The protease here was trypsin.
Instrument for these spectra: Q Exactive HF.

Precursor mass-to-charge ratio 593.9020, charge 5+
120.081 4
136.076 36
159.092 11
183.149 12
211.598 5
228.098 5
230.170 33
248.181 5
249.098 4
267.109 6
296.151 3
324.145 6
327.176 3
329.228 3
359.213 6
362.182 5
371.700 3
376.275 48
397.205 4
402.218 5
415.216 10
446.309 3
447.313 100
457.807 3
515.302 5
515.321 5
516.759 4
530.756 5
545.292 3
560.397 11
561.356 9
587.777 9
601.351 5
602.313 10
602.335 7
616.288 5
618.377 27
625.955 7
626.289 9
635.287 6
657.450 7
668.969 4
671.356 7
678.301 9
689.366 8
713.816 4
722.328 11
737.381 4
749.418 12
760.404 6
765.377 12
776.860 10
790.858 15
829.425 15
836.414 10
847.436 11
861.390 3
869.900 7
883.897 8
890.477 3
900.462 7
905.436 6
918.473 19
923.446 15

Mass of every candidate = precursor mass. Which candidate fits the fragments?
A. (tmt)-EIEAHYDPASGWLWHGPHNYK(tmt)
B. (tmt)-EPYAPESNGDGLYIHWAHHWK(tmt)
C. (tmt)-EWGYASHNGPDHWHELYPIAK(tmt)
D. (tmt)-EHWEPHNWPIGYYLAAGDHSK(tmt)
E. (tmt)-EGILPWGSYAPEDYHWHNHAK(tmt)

The answer is C. Matched b and y fragment ions: 4 for A, 2 for B, 19 for C, 2 for D and 3 for E.

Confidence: 99%
Fragment ions: 136.076 imm Y, 159.092 imm W, 230.170 intact tag, 249.098 int HE-H2O, 267.109 int HE, 296.151 int HW-CO, 324.145 int HW, 329.228 y4++, 359.213 b1+, 376.275 y1+, 447.313 y2+, 530.756 b7++, 545.292 b2+, 560.397 y3+, 587.777 b8++, 602.313 b3+, 616.288 b9++, 635.287 b14+++, 657.450 y4+, 678.301 b15+++, 713.816 b11-NH3++, 722.328 b11++, 737.381 a4+, 765.377 b4+, 790.858 b12++, 836.414 b5+, 883.897 b13++, 905.436 b6-H2O+, 923.446 b6+